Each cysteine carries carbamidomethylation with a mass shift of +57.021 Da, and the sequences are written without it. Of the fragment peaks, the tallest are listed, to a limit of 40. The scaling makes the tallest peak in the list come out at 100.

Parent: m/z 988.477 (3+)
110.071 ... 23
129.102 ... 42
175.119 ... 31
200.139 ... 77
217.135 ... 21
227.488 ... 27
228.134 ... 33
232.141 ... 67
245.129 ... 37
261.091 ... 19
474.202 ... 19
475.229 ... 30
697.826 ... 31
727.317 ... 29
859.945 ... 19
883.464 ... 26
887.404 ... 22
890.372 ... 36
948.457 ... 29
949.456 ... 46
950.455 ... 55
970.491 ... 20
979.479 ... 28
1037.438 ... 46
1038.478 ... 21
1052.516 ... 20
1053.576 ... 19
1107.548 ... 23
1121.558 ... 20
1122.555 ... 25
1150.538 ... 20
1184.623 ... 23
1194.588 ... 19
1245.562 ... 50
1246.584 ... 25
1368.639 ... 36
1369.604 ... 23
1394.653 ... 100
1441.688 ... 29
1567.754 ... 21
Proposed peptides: {"NIMDLYHQTEPVKPFLFYHDQN[Deamidated]GR": "near certain, 98%"}
Modified residues: deamidation on N22; Elemental formula: C135H195N35O39S; Matched intensity: 61%; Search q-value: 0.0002; From protein: Interleukin-1 (IL36A, A0AAA9TVE5); Protein's organism: Bos taurus; Observed mass: 2962.409 Da; Order taken from the database: N1-I2, M3-D4, L5-Y6, Q8-E10, P11-V12, P14-F15, H19-D20, Q21-N22
Identified fragments:
* 175.119 = y(1)
* 232.141 = y(2)
* 475.229 = y(4)
* 727.317 = y(6)
* 890.372 = y(7)
* 1037.438 = y(8)
* 1150.538 = y(9)
* 1394.653 = y(11)
* 697.826 = y(11)(2+)
* 859.945 = y(14)(2+)
* 1107.548 = y(18)(2+)
* 1368.639 = y(22)(2+)
* 228.134 = b(2)
* 474.202 = b(4)
* 887.404 = b(7)
* 1245.562 = b(10)
* 1441.688 = b(12)
* 200.139 = a(2)
* 217.135 = int. PF-28
* 245.129 = int. PF
* 110.071 = imm H

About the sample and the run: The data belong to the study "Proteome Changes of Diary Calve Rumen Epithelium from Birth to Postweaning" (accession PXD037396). Source organism: Bos taurus. The sample: strain: Holstein; material: rumen epithelium. Proteins were digested with trypsin. Peptides were fragmented with HCD and the spectra were recorded on Q Exactive HF.